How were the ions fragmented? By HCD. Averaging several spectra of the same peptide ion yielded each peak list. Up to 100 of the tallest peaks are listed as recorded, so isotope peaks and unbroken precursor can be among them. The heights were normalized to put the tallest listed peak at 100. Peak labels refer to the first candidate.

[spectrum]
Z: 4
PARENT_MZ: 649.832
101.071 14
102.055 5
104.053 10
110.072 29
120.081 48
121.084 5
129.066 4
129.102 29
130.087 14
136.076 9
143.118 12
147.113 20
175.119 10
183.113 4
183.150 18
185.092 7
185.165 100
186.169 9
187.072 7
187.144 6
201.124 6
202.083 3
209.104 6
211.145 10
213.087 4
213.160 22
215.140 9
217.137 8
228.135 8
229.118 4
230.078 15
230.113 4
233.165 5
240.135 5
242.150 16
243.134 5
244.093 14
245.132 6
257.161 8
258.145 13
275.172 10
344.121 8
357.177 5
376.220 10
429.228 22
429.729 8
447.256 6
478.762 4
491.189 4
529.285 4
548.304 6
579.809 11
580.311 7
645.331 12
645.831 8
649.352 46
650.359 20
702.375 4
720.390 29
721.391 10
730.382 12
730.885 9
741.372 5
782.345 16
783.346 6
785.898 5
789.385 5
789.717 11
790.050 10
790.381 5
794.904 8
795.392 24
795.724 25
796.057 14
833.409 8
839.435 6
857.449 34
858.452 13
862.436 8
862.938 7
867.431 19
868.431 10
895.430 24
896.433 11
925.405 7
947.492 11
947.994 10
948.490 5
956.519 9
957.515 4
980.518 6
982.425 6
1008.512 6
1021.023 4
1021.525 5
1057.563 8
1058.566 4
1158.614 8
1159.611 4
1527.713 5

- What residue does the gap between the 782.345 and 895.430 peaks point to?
  Measured gap 113.085 versus residue mass 113.084: a match to leucine or isoleucine (L/I).

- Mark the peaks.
  147.11 y1 +K
275.17 y2 +Q
376.22 y3 +T
447.26 y4 +A
548.30 y5 +T
720.39 y7 +AT
857.45 y8 +H
429.23 y8^2+
956.52 y9 +V
478.76 y9^2+
1057.56 y10 +T
529.29 y10^2+
1158.61 y11 +T
579.81 y11^2+
645.33 y12^2+ +M
730.38 y14^2+ +GL
794.90 y15^2+ +E
795.39 y22^3+
213.16 b2 +VI
782.35 b7
895.43 b8 +I
1008.51 b9 +I
129.10 y1-18
130.09 y1-17
257.16 y2-18
258.15 y2-17
702.38 y7-18
839.44 y8-18
785.90 y15-18^2+
185.17 a2
867.43 a8
980.52 a9
183.11 internal TV-18
187.07 internal EG
201.12 internal TV
209.10 internal HA
215.14 internal IE-28
217.14 internal LM-28
228.14 internal IN
230.11 internal TQ
243.13 internal IE
245.13 internal LM
101.07 immonium Q
102.06 immonium E
104.05 immonium M
110.07 immonium H
120.08 immonium F
121.08 immonium F M+1
186.17 a2 M+1
429.73 y8^2+ M+1
580.31 y11^2+ M+1
645.83 y12^2+ M+1
721.39 y7 M+1
730.89 y14^2+ M+1
783.35 b7 M+1
795.72 y22^3+ M+1
796.06 y22^3+ M+2
858.45 y8 M+1
868.43 a8 M+1
896.43 b8 M+1
957.52 y9 M+1
1058.57 y10 M+1
1159.61 y11 M+1

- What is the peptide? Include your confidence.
  VINDNFGIIEGLMTTVHATTATQK plus a sodium ion in place of a proton (+21.982 Da), site not determined 99%

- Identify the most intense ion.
  The signal at m/z 185.165 is annotated a2: the first 2 residues (VI), charge 1+, minus CO.